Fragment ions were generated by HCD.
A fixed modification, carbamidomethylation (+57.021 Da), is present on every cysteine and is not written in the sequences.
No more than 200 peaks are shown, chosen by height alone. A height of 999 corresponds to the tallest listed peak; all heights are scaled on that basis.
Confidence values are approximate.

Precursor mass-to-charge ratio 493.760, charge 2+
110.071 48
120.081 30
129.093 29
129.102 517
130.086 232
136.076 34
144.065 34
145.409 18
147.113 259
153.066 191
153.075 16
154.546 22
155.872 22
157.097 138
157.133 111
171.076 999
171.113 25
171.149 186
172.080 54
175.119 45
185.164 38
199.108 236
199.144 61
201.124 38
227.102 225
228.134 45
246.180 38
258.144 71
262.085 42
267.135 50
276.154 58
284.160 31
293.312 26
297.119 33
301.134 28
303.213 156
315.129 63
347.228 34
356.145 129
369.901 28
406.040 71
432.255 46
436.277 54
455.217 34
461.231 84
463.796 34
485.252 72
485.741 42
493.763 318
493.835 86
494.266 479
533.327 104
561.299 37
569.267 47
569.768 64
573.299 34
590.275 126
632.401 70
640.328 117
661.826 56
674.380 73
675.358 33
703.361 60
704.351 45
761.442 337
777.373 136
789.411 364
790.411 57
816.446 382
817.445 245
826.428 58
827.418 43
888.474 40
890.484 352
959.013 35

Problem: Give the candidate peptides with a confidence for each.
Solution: [+42.0106]-QLIENAEK
Reliability: almost certain, 99%

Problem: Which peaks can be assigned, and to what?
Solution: 129.102 y(1)-H2O, 130.086 y(1)-NH3, 147.113 y(1), 171.076 b(1), 172.080 b(1)+i, 258.144 y(2)-H2O, 267.135 b(2)-NH3, 276.154 y(2), 284.160 b(2), 297.119 int(ENA-H2O), 315.129 int(ENA), 461.231 y(4), 485.252 precursor-NH3²⁺, 493.763 precursor²⁺, 590.275 y(5), 640.328 b(5), 703.361 y(6), 816.446 y(7), 817.445 y(7)+i